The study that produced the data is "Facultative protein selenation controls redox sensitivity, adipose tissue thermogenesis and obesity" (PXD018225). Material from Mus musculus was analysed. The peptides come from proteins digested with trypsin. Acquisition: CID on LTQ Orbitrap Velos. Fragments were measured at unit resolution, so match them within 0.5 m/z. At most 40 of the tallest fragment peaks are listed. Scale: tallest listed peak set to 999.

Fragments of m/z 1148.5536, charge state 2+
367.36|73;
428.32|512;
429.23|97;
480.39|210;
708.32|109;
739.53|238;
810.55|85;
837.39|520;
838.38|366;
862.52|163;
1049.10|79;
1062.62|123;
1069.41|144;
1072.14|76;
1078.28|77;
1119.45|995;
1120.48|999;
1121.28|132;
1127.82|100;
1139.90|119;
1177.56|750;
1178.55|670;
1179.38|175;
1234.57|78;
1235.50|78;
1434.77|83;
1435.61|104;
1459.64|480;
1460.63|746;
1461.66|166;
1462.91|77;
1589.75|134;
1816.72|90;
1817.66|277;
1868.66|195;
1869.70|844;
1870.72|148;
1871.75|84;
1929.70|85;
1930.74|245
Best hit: [TMT6plex]-HLC[Nethylmaleimide]EPGADGAETFADGVPR
Chance of being right: 0.99
Modifications: a TMT 6/10/11-plex tag on the N-terminus and N-ethylmaleimide on C3 | Share of listed intensity explained: 49% | Residues whose order the peaks leave open: P5-D8, G9-E11, T12-D15, G16-R19
Peak assignments:
b1 367.36
y4 428.32
y4 isotope 429.23
b2 480.39
b3 708.32
b4 837.39
y8 862.52
b7 or y10 1062.62
y11 1119.45
p-H2O++ 1139.90
b8 1177.56
b8 isotope 1178.55
b11 1434.77
y15 1459.64
y17 1816.72
b15 1868.66
y18 1929.70